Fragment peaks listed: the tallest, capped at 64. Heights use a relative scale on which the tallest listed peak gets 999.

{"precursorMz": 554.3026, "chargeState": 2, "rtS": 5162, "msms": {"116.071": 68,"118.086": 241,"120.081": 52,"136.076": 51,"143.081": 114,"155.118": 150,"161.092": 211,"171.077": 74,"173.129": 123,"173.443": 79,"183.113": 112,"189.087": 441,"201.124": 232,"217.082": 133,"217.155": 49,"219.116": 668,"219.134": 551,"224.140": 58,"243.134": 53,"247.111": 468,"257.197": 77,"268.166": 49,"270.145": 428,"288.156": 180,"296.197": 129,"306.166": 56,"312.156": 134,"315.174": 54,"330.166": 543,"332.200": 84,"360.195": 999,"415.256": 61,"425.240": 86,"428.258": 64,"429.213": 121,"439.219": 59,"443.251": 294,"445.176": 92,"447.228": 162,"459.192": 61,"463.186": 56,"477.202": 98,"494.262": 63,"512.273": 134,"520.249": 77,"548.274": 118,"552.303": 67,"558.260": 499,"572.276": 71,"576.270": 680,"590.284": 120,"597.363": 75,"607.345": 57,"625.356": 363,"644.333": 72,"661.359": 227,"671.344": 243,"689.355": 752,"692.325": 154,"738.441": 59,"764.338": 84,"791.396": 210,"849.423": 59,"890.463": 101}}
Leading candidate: M[Oxidation]VISELISTV 99%
Molecular formula: C48H86N10O17S | Calculated mass: 1106.5893 Da | Bond coverage: 8 of 9 | Protein match: Dynamin-1 (DNM1, Q05193) | Location: 430-439 | Species: Homo sapiens | Neutral mass: 1106.591 Da | Order not fixed by the main ion series: M1-V2
Peaks accounted for:
118.086: y1
219.134: y2
306.166: y3
247.111: b2
360.195: b3
447.228: b4
576.270: b5
689.355: b6
201.124: y2-H2O
288.156: y3-H2O
183.113: b2-CH4SO
296.197: b3-CH4SO
429.213: b4-H2O
512.273: b5-CH4SO
558.260: b5-H2O
625.356: b6-CH4SO
671.344: b6-H2O
738.441: b7-CH4SO
219.116: a2
332.200: a3
548.274: a5
661.359: a6
161.092: internal ST-CO
171.077: internal ST-H2O
189.087: internal ST
217.082: internal SE
243.134: internal EL
312.156: internal ISE-H2O
330.166: internal ISE
415.256: internal LIST
443.251: internal ISEL

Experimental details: The sample was taken from Homo sapiens. The peptides were not produced by a protease digestion step. Data acquired on Orbitrap Fusion.